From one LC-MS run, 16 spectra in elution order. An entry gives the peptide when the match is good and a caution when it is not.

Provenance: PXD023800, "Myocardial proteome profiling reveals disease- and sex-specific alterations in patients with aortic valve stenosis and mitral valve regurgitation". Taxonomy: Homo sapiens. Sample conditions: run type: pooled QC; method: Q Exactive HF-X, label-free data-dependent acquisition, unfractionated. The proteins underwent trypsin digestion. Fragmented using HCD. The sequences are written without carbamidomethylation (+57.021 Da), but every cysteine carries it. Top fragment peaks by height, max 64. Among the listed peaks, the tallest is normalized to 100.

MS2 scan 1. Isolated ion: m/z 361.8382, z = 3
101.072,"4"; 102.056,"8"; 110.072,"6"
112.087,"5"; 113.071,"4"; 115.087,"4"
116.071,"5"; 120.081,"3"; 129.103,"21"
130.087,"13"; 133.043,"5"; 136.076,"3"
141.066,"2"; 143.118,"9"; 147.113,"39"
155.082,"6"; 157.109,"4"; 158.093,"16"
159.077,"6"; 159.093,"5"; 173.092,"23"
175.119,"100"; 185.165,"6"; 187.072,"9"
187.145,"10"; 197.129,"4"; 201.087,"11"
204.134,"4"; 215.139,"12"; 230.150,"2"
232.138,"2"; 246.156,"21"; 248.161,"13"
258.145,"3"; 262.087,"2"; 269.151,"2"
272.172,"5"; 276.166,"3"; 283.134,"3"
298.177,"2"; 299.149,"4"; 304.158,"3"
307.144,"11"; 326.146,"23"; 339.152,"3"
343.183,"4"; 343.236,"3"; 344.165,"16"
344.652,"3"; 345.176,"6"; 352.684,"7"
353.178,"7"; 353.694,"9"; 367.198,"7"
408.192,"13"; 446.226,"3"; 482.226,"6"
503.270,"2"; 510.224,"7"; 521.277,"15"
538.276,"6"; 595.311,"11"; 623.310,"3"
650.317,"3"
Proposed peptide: QEETLDYGK with an M+1 precursor
Estimated probability: 30%
Lower-ranked matches: AVCNTPHER (confidence 10%)
Ions assigned (best match):
101.072  a1
102.056  imm(E)
129.103  y1-H2O
130.087  y1-NH3
136.076  imm(Y)
147.113  y1
204.134  y2
367.198  y3
482.226  y4
595.311  y5

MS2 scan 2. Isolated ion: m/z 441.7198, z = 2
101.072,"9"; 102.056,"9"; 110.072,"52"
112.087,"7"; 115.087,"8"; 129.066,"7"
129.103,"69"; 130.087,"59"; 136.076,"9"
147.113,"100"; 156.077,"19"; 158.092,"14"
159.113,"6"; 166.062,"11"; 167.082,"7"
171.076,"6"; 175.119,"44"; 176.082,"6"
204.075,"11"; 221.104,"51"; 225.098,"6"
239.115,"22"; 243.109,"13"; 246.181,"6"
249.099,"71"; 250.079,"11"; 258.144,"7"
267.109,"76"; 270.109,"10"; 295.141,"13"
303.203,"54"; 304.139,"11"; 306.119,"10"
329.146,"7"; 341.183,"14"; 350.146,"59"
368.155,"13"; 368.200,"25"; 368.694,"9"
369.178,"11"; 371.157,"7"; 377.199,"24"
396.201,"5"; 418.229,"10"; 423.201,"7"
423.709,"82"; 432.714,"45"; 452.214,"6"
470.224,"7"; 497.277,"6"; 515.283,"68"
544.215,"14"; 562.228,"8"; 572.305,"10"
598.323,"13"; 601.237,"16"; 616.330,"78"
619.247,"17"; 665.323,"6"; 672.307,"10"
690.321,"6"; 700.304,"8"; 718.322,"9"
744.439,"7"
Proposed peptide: EHTPDGVK
Estimated probability: 99%
Lower-ranked matches: nothing close
Calculated monoisotopic mass: 881.4243 Da | Precursor mass error: +0.9 ppm | Bond coverage: 7 of 7 | Organism: Homo sapiens | Specificity: one end was not made by the enzyme
Ions assigned:
102.056  a1
110.072  imm(H)
129.103  y1-H2O
130.087  y1-NH3
147.113  y1
239.115  a2
246.181  y2
249.099  b2-H2O
258.144  y5++
267.109  b2
270.109  int. PDG
303.203  y3
350.146  b3-H2O
368.155  b3
369.178  int. PDGV
371.157  int. TPDG
377.199  y7++
418.229  y4
432.714  p-H2O++
497.277  y5-H2O
515.283  y5
562.228  b5-H2O
598.323  y6-H2O
616.330  y6
619.247  b6-H2O
718.322  b7-H2O

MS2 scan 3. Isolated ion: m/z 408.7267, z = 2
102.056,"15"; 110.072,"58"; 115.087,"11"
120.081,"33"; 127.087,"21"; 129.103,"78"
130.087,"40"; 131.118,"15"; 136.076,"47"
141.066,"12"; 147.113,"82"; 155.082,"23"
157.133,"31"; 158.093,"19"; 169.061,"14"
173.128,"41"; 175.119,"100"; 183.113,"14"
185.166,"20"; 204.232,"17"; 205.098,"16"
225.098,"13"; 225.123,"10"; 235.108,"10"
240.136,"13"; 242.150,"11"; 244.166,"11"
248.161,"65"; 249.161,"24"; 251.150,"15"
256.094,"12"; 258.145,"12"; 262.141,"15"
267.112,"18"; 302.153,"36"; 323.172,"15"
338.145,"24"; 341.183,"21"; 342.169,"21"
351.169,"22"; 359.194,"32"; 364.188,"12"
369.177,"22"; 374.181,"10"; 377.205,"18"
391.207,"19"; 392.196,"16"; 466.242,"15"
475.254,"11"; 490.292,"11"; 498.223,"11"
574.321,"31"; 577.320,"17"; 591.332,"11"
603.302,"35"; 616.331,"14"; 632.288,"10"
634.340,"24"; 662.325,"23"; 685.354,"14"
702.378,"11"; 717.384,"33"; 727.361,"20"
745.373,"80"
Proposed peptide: VT[Dehydrated]GSLETK
Estimated probability: 85%
Lower-ranked matches: nothing close
Calculated monoisotopic mass: 815.4389 Da | Precursor mass error: -0.0 ppm | Bond coverage: 7 of 7 | Organism: Homo sapiens
Ions assigned:
102.056  imm(E)
129.103  y1-H2O
130.087  y1-NH3
147.113  y1
183.113  b2
240.136  b3
248.161  y2
258.145  int. GSL
341.183  int. T[Dehydrated]GSL
359.194  y7++
377.205  y3
490.292  y4
577.320  y5
616.331  y6-H2O
634.340  y6
717.384  y7

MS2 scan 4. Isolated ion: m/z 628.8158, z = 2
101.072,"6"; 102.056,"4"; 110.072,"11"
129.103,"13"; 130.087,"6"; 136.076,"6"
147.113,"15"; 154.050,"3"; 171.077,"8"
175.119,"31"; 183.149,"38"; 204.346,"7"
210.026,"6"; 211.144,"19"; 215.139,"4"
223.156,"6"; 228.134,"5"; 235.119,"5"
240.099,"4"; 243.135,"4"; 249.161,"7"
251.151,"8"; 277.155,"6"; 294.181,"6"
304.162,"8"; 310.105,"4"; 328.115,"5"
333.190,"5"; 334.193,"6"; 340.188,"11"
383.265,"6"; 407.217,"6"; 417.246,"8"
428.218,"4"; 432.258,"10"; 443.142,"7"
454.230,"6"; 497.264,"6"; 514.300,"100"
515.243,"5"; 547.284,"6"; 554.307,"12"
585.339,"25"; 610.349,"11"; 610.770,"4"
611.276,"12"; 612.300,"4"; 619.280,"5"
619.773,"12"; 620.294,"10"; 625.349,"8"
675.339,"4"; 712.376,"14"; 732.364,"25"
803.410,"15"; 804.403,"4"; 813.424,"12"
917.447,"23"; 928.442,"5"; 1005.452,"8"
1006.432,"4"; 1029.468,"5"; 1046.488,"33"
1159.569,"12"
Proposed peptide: PLENAGQDSAVR
Estimated probability: 99%
Lower-ranked matches: nothing close
Calculated monoisotopic mass: 1255.6157 Da | Precursor mass error: +1.1 ppm | Bond coverage: 9 of 11 | Organism: Homo sapiens | Specificity: one end was not made by the enzyme
Ions assigned:
101.072  imm(Q)
102.056  imm(E)
175.119  y1
183.149  a2
211.144  b2
340.188  b3
432.258  y4
454.230  b4
547.284  y5
675.339  y6
732.364  y7
803.410  y8
917.447  y9
1029.468  y10-NH3
1046.488  y10
1159.569  y11

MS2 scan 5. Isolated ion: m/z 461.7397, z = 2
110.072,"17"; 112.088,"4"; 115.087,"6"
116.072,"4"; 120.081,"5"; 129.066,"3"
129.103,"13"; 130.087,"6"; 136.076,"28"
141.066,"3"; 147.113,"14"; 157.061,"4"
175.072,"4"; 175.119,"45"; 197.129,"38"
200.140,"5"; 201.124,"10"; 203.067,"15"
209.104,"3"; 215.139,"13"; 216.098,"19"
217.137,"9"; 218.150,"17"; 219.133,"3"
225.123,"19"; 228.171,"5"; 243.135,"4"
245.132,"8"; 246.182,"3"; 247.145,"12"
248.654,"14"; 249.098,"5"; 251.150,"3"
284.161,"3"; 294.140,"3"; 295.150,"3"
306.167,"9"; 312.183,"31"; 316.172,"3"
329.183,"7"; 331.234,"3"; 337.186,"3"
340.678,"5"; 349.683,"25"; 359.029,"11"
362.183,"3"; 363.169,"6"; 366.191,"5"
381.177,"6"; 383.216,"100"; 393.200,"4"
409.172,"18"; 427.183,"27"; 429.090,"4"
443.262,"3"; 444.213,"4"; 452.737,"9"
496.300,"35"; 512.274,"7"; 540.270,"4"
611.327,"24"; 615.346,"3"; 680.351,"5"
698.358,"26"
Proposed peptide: none found

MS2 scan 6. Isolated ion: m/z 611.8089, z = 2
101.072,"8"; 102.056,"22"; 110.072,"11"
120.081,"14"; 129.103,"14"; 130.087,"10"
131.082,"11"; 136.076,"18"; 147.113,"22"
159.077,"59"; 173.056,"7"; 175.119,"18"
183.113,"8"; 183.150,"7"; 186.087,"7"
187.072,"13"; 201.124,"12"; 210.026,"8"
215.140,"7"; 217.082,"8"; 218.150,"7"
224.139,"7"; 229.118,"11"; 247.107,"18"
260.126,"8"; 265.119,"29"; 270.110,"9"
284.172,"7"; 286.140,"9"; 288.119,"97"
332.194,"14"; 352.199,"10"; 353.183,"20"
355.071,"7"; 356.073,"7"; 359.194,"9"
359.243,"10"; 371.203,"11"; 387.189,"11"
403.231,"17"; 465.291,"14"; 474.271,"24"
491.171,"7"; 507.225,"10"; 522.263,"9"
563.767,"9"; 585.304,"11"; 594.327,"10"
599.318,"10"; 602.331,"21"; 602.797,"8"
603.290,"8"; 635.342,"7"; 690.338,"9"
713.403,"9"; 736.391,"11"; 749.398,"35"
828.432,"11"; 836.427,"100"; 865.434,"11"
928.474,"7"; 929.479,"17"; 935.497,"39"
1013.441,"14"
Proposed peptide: TGEVSFQAANAK
Estimated probability: 99%
Lower-ranked matches: nothing close
Calculated monoisotopic mass: 1221.5990 Da | Precursor mass error: +3.5 ppm | Bond coverage: 10 of 11 | Organism: Homo sapiens | Specificity: one end was not made by the enzyme
Ions assigned:
101.072  imm(Q)
102.056  imm(E)
120.081  imm(F)
129.103  y1-H2O
130.087  y1-NH3
131.082  a2
147.113  y1
159.077  b2
186.087  int. AN
187.072  int. GE
201.124  y2-NH3
218.150  y2
229.118  int. EV
260.126  a3
270.110  b3-H2O
286.140  int. GEV
288.119  b3
332.194  y3
359.194  a4
387.189  b4
403.231  y4
474.271  y5
585.304  y6-NH3
602.331  y6
602.797  p-H2O++
603.290  p-NH3++
749.398  y7
836.427  y8
935.497  y9

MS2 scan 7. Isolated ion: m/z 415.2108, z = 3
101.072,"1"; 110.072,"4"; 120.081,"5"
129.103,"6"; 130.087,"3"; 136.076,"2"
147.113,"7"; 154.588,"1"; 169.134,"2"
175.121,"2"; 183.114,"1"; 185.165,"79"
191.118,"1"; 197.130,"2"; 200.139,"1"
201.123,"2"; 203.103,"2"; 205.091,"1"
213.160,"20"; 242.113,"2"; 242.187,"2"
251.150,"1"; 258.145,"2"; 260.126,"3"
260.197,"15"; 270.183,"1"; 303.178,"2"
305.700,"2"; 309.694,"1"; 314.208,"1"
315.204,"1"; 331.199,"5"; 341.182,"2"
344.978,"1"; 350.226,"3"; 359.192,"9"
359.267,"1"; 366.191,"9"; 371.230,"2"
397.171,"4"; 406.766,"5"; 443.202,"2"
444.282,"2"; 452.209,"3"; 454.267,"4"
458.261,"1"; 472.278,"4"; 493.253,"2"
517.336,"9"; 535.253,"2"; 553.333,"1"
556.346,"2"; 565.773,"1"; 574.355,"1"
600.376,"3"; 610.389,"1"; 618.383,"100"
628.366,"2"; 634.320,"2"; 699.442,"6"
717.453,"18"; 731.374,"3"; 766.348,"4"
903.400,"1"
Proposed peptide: LNLHSADW[Trp->Kynurenin]QR
Estimated probability: 40%
Lower-ranked matches: nothing close
Ions assigned:
101.072  imm(Q)
110.072  imm(H)
175.121  y1
200.139  a2
303.178  y2
443.202  y7-H2O++
452.209  y7++
493.253  y3
535.253  b9++
565.773  y9++
766.348  y6
903.400  y7

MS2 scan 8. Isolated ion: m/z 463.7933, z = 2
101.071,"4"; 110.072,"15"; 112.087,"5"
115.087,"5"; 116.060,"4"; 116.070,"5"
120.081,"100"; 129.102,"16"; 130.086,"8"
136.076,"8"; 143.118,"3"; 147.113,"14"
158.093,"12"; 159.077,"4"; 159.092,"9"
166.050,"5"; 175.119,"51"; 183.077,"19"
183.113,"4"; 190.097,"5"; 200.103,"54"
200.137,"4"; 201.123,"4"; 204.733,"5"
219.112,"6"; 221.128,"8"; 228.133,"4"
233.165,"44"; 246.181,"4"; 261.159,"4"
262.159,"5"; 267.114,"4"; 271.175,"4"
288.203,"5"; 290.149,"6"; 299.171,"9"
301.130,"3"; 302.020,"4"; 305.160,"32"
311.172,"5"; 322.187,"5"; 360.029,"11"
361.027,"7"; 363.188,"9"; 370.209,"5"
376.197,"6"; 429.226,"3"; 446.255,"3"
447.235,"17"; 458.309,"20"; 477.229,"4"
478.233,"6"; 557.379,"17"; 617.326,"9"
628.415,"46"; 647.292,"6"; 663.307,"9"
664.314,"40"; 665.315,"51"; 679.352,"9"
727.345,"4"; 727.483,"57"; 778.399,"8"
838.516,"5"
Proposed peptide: AQVAVGILR
Estimated probability: 99%
Lower-ranked matches: nothing close
Calculated monoisotopic mass: 925.5709 Da | Precursor mass error: +1.2 ppm | Bond coverage: 6 of 8 | Organism: Homo sapiens | Specificity: one end was not made by the enzyme
Ions assigned:
101.071  imm(Q)
112.087  imm(R-NH3)
158.093  y1-NH3
175.119  y1
183.077  b2-NH3
200.103  b2
228.133  int. AVG
271.175  a3
288.203  y2
299.171  b3
370.209  b4
458.309  y4
557.379  y5
628.415  y6
727.483  y7
838.516  y8-NH3

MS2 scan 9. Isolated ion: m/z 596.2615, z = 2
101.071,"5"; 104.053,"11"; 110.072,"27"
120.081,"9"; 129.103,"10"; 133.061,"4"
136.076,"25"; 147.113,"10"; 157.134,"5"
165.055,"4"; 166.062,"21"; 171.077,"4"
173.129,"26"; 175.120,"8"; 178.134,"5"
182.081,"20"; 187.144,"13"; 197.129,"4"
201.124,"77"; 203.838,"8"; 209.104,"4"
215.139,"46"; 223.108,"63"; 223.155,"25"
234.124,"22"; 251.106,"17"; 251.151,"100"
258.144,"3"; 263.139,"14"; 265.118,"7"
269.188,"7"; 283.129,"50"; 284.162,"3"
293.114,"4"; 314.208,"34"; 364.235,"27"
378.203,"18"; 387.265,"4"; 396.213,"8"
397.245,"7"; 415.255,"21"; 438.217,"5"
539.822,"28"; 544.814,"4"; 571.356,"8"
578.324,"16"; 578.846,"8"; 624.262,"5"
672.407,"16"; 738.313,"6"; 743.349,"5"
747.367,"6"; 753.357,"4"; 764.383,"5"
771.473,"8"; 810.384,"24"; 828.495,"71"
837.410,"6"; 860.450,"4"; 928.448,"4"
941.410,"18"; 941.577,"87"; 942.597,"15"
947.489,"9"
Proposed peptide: SYMGGCFLEK
Estimated probability: 60%
Lower-ranked matches: nothing close
Ions assigned:
104.053  imm(M)
120.081  imm(F)
129.103  y1-H2O
136.076  imm(Y)
147.113  y1
223.108  a2
251.106  b2
258.144  y2-H2O
753.357  y6
810.384  y7
941.410  y8

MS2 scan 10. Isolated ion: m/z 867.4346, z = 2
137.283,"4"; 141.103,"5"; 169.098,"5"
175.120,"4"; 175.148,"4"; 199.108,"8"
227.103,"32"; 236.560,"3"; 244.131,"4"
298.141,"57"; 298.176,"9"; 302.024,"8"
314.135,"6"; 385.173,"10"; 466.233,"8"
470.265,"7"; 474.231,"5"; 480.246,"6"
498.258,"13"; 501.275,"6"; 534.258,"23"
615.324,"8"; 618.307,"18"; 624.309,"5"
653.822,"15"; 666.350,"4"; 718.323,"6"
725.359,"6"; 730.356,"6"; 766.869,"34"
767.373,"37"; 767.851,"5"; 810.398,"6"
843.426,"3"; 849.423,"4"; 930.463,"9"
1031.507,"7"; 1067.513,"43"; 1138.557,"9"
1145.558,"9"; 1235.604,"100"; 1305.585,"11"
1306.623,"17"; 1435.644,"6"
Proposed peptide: LSPEAPAPSSATFGSTGR with an M+1 precursor
Estimated probability: 99%
Lower-ranked matches: nothing close
Calculated monoisotopic mass: 1731.8428 Da | Bond coverage: 10 of 17 | Organism: Homo sapiens
Ions assigned:
141.103  int. AP-CO
169.098  int. AP
175.120  y1
199.108  int. PE-CO
227.103  int. PE
298.141  int. PEA
298.176  b3
314.135  int. SPE
385.173  int. SPEA
466.233  int. PEAPA
470.265  a5
480.246  b5-H2O
498.258  b5
534.258  y11++
618.307  y13++
624.309  y6
653.822  y14++
666.350  b7
725.359  y7
766.869  y16++
767.373  y16++ isotope
810.398  y17++
1067.513  y11
1138.557  y12
1235.604  y13
1306.623  y14

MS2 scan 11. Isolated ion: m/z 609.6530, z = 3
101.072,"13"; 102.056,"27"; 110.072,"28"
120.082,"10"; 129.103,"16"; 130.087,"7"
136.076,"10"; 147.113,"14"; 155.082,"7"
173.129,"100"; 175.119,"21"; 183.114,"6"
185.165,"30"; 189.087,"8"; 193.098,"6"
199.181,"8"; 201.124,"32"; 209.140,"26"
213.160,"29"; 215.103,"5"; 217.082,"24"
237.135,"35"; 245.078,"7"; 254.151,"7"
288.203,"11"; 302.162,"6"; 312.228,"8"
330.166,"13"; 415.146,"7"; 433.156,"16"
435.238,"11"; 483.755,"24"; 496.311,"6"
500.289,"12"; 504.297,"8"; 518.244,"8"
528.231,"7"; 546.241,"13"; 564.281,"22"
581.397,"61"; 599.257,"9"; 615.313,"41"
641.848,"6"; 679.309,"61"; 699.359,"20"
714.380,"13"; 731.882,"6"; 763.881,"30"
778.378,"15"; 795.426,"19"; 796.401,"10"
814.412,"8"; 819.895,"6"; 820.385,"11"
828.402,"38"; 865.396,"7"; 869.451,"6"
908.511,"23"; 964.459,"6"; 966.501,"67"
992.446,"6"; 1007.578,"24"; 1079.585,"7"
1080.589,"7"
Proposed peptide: TVSETDIIPGDVHNTVK with an M+2 precursor
Estimated probability: 90%
Lower-ranked matches: nothing close
Calculated monoisotopic mass: 1823.9265 Da | Bond coverage: 6 of 16 | Organism: Homo sapiens
Ions assigned:
102.056  imm(E)
110.072  imm(H)
129.103  y1-H2O
130.087  y1-NH3
147.113  y1
173.129  a2
183.114  b2-H2O
201.124  b2
330.166  int. TDI
433.156  int. SETD
483.755  y9++
518.244  b5
869.451  y8
966.501  y9
1079.585  y10
1080.589  y10 isotope

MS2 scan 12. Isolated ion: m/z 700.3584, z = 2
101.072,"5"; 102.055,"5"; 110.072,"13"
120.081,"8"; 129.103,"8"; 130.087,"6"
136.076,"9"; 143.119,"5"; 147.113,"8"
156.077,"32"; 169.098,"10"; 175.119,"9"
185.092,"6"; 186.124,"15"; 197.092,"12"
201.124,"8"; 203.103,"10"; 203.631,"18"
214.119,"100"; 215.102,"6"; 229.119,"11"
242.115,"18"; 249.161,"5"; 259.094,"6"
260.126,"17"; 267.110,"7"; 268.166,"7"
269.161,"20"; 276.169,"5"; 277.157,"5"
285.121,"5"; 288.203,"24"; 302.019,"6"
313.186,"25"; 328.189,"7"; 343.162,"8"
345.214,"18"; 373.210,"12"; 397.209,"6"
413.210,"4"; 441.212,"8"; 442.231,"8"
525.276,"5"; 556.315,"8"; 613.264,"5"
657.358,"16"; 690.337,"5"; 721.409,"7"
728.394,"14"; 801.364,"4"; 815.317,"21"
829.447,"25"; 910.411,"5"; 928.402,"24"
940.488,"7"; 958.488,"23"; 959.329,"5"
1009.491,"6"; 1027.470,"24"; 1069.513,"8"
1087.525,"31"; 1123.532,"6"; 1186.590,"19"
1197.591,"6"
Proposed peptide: VNVEETATSTVLH
Estimated probability: 99%
Lower-ranked matches: nothing close
Calculated monoisotopic mass: 1398.6991 Da | Precursor mass error: +2.3 ppm | Bond coverage: 9 of 12 | Organism: Homo sapiens | Specificity: one end was not made by the enzyme
Ions assigned:
102.055  imm(E)
110.072  imm(H)
156.077  y1
186.124  a2
197.092  b2-NH3
201.124  int. TV
214.119  b2
229.119  int. VE
242.115  int. ATS-H2O
259.094  int. EE
260.126  int. ATS
269.161  y2
313.186  b3
343.162  int. NVE
442.231  b4
556.315  y5
657.358  y6
728.394  y7
829.447  y8
958.488  y9
1069.513  y10-H2O
1087.525  y10
1186.590  y11

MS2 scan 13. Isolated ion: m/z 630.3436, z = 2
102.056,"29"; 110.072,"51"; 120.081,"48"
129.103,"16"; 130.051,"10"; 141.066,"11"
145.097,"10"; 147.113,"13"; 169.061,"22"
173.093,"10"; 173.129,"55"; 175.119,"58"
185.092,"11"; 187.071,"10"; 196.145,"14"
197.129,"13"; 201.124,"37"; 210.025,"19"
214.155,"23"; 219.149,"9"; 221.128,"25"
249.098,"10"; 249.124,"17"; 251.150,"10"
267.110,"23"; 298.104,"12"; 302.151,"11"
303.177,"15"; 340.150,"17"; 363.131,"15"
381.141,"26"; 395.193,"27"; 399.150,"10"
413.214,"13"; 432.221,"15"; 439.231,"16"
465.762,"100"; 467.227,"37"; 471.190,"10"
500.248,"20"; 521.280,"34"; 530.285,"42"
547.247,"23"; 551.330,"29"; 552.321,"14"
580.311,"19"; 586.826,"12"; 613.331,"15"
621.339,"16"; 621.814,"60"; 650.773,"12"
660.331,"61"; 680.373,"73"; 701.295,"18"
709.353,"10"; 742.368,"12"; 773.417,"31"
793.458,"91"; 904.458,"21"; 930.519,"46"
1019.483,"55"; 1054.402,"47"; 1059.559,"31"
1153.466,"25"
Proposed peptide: SLEHLETFKR
Estimated probability: 99%
Lower-ranked matches: nothing close
Calculated monoisotopic mass: 1258.6670 Da | Precursor mass error: +4.5 ppm | Bond coverage: 7 of 9 | Specificity: one end was not made by the enzyme
Ions assigned:
102.056  imm(E)
110.072  imm(H)
120.081  imm(F)
173.129  a2
175.119  y1
201.124  b2
221.128  int. TF-CO
249.098  int. EH-H2O
249.124  int. TF
251.150  int. HL
267.110  int. EH
439.231  a4
465.762  y7++
467.227  b4
521.280  y8-H2O++
530.285  y8++
551.330  y4
580.311  b5
586.826  y9++
621.339  p-H2O++
680.373  y5
709.353  b6
793.458  y6
930.519  y7
1059.559  y8

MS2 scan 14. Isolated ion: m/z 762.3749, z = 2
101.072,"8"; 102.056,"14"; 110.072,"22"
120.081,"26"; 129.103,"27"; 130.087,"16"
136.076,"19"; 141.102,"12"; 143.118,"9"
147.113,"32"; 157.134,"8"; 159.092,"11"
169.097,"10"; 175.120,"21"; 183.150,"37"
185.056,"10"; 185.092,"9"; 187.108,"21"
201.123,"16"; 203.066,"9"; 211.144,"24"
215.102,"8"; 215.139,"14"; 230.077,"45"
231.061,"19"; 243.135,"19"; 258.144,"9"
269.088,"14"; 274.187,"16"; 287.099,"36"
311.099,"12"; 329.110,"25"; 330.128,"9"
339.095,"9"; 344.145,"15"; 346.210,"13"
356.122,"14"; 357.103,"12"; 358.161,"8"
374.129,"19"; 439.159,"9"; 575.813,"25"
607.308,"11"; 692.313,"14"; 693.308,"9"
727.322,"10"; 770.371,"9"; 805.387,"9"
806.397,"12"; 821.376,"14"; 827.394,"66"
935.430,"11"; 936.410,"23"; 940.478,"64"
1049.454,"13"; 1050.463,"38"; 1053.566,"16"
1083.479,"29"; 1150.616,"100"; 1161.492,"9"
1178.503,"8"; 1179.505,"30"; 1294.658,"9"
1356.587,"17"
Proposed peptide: DNGSPILGYW[Dioxidation]LEK
Estimated probability: 90%
Lower-ranked matches: nothing close
Calculated monoisotopic mass: 1522.7304 Da | Precursor mass error: +3.2 ppm | Bond coverage: 9 of 12 | Organism: Homo sapiens
Ions assigned:
102.056  imm(E)
129.103  y1-H2O
130.087  y1-NH3
136.076  imm(Y)
147.113  y1
159.092  imm(W)
183.150  int. PI-CO
185.092  int. SP
211.144  int. PI
215.139  int. LE-CO
230.077  b2
243.135  int. LE
258.144  y2-H2O
269.088  b3-H2O
287.099  b3
356.122  b4-H2O
357.103  b4-NH3
374.129  b4
439.159  int. GYW[Dioxidation]
575.813  y9++
607.308  y4
770.371  y5
827.394  y6
940.478  y7
1053.566  y8
1150.616  y9
1294.658  y11

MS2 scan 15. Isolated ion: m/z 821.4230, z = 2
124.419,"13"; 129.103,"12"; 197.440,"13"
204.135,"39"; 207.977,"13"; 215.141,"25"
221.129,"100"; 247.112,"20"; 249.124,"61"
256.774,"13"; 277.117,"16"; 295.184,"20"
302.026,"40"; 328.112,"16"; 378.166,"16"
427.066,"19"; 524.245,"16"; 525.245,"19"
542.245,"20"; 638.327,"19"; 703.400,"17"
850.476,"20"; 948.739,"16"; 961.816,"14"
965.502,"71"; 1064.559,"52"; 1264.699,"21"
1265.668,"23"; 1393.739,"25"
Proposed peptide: TFESLVDFSK[Succinyl]ALGK
Estimated probability: 85%
Lower-ranked matches: nothing close
Calculated monoisotopic mass: 1640.8298 Da | Precursor mass error: +1.0 ppm | Bond coverage: 7 of 13 | Organism: Homo sapiens
Ions assigned:
129.103  y1-H2O
204.135  y2
221.129  a2
249.124  b2
277.117  int. FE
378.166  b3
703.400  y6
850.476  y7
965.502  y8
1064.559  y9
1264.699  y11
1393.739  y12

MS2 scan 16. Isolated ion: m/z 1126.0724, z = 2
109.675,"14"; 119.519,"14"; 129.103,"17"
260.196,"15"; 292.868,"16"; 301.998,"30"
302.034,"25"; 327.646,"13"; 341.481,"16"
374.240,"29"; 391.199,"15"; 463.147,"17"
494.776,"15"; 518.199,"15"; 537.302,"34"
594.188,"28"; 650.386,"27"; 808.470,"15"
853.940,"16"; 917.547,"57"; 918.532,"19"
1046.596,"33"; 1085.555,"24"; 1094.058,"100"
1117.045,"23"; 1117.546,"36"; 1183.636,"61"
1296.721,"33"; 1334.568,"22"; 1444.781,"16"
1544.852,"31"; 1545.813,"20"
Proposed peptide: EDM[Oxidation]AMLTFLHEPAVLYNLK
Estimated probability: 80%
Lower-ranked matches: EDMAM[Oxidation]LTFLHEPAVLYNLK (confidence 10%)
Organism: Homo sapiens
Ions assigned (best match):
129.103  y1-H2O
260.196  y2
374.240  y3
391.199  int. LYN
463.147  b4
537.302  y4
594.188  b5
650.386  y5
917.547  y8
1046.596  y9
1094.058  p-CH4SO++
1117.045  p-H2O++
1117.546  p-NH3++
1183.636  y10
1296.721  y11
1334.568  b11
1544.852  y13